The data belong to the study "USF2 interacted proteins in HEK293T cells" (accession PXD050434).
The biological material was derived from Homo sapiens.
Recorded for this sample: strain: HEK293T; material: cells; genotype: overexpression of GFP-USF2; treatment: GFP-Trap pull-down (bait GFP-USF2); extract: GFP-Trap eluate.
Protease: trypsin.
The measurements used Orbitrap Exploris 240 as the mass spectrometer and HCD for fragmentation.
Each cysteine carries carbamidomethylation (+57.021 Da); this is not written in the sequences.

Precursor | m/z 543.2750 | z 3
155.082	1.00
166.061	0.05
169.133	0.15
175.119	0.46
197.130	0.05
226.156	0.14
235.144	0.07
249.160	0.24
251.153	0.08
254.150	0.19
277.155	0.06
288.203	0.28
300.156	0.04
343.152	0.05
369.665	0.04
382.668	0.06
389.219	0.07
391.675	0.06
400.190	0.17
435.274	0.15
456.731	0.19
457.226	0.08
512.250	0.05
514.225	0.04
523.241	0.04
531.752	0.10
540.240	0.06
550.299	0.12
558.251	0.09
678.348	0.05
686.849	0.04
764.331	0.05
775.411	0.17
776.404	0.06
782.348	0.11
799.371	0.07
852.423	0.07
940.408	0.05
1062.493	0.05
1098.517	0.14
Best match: no peptide assigned